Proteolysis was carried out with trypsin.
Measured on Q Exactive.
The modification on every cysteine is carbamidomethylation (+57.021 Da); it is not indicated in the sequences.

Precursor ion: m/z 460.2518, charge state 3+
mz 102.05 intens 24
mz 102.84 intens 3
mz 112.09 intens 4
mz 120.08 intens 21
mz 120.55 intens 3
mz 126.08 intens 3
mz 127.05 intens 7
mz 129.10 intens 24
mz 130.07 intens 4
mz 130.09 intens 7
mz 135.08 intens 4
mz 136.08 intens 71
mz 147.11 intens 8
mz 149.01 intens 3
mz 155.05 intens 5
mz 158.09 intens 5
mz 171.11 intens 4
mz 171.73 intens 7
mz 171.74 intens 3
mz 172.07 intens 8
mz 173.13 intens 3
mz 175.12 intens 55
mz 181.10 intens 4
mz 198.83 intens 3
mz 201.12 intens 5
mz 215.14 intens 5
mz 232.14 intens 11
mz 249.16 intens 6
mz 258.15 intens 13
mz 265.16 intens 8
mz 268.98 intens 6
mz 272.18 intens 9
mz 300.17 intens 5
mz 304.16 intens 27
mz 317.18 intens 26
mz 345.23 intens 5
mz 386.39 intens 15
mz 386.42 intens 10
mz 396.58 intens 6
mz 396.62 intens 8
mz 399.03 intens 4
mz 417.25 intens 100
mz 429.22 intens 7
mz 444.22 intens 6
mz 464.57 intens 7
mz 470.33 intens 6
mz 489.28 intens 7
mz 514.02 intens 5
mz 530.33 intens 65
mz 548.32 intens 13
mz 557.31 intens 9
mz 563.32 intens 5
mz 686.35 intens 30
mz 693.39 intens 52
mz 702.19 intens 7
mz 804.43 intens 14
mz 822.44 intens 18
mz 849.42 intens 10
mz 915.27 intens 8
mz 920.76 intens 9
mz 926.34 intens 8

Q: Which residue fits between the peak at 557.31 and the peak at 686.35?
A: Gap of 129.04 observed, consistent with residue mass 129.04 for glutamate (E).

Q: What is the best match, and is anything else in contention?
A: KEWIEYLIER 99%

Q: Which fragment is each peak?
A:
ion	m/z
y3	417.25
imm(Y)	136.08
y4	530.33
y1	175.12
y5	693.39
b5	686.35
y2	304.16
imm(E)	102.05
y6	822.44
y6-18	804.43
b2	258.15
b6	849.42
b4	557.31
internal WI-28	272.18
internal EWI	429.22
b3	444.22
internal WI	300.17
y1-17	158.09
imm(R-17)	112.09

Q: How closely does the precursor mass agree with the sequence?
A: Calc. m/z 460.2504, error +3.1 ppm.

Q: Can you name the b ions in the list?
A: b2, b3, b4, b5 and b6.